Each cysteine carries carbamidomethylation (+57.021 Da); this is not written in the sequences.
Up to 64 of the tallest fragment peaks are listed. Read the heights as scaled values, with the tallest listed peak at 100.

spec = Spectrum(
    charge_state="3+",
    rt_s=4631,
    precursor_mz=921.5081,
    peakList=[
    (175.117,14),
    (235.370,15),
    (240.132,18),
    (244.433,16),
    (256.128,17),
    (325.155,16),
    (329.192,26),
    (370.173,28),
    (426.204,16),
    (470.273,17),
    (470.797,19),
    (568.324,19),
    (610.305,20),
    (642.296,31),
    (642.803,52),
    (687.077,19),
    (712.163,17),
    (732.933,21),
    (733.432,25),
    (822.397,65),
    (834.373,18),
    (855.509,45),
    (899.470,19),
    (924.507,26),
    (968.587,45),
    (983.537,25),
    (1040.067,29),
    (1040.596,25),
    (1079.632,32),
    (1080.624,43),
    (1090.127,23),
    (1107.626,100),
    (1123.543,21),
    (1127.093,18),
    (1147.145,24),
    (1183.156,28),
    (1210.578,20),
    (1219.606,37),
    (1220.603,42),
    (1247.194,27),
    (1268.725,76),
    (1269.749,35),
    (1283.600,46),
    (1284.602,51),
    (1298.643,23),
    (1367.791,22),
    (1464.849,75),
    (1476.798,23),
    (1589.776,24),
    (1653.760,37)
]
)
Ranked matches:
1. AAQKADVLTTGAGNPVGDKLNVITVGPR	0.90
Formula: C119H204N36O39
Calculated mass: 2761.5086 Da
Error: -2.2 ppm
Matched intensity: 35%
Backbone bonds with an ion: 10 of 27
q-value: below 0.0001
Precursor neutral mass: 2761.502 Da
Peak identities:
m/z 175.117: y1
m/z 329.192: y3
m/z 855.509: y8
m/z 968.587: y9
m/z 1268.725: y12
m/z 1367.791: y13
m/z 1464.849: y14
m/z 732.933: y14++
m/z 983.537: y20++
m/z 1040.067: y21++
m/z 1147.145: y23++
m/z 470.273: b5
m/z 924.507: y19-NH3++
m/z 1080.624: y22-H2O++
m/z 1476.798: b16-H2O
m/z 733.432: y14++ isotope

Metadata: This one is from Homo sapiens. The sample: material: retinal pigment epithelium, organelle-enriched fraction; clinical group: no AMD (Minnesota Grading System stage 1). Proteins were digested with trypsin. The measurements were made on Orbitrap Fusion Lumos.